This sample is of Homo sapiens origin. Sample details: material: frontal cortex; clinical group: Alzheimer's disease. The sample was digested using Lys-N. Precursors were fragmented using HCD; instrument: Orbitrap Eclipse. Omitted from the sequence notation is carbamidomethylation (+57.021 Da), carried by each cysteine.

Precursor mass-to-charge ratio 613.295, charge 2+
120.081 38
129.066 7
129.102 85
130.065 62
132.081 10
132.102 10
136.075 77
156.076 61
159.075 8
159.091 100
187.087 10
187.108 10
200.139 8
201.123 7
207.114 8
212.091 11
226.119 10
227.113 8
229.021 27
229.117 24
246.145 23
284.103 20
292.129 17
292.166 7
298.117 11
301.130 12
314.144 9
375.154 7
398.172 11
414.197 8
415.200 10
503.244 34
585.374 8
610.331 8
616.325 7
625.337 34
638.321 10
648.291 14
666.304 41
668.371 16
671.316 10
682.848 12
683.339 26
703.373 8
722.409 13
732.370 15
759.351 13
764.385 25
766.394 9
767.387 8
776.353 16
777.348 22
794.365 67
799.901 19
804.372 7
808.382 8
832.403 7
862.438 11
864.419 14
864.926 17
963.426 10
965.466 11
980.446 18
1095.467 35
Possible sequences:
- KSDTAYQWNL: 99%
Modifications: none | Calculated mass: 1224.5775 Da | Share of listed intensity explained: 37% | Cleavages seen: 5 of 9 | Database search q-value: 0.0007 | Protein: Oligodendrocyte-myelin glycoprotein (OMG, P23515) | Position in protein: 116-125 | Neutral mass: 1224.575 Da
Fragment annotation: 132.102 = y1; 246.145 = y2; 503.244 = b5; 666.304 = b6; 794.365 = b7; 980.446 = b8; 229.117 = y2-NH3; 415.200 = y3-NH3; 414.197 = b4-H2O; 648.291 = b6-H2O; 776.353 = b7-H2O; 777.348 = b7-NH3; 963.426 = b8-NH3; 136.075 = Y immonium; 159.091 = W immonium